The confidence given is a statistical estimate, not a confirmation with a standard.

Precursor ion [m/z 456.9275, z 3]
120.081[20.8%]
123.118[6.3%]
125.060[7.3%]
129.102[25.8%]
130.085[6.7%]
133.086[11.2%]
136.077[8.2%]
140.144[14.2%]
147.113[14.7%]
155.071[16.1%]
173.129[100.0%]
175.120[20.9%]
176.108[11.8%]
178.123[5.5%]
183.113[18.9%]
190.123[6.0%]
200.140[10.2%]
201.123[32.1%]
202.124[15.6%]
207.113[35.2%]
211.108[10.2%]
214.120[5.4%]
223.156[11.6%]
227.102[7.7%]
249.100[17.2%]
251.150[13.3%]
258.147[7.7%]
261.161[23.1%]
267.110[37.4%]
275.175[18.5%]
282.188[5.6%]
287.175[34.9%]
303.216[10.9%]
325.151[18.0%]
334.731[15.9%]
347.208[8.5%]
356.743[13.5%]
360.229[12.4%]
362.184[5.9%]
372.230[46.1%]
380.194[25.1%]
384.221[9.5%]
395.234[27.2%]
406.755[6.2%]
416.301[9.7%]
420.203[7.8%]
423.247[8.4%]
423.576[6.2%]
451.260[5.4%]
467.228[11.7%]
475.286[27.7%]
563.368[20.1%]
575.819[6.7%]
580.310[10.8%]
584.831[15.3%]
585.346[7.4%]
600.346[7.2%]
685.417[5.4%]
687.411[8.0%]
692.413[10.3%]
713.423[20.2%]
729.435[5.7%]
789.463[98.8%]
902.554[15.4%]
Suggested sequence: TVEHIPEFIKR
P(correct): 99%
Other possibilities: none in contention
Mods: none | Elemental formula: C63H101N17O17 | Calculated monoisotopic mass: 1367.7561 Da | Error: +3.3 ppm | Matched intensity: 55% | Neutral mass: 1367.761 Da
Fragment matches:
120.08	F immonium
173.13	a2
175.12	y1
183.11	b2-H2O
200.14	y3-NH3^2
201.12	b2
223.16	int. HI-CO
227.10	int. PE
249.10	int. EH-H2O
251.15	int. HI
261.16	int. FI
267.11	int. EH
282.19	y4^2
303.22	y2
347.21	y8^3
362.18	int. EHI-H2O
380.19	int. EHI
395.23	y6^2
416.30	y3
423.25	y10^3
467.23	b4
563.37	y4
575.82	y9-H2O^2
580.31	b5
584.83	y9^2
692.41	y5
789.46	y6
902.55	y7

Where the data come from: Proteolysis was carried out with trypsin. Instrument and fragmentation method: LTQ Orbitrap Elite, HCD.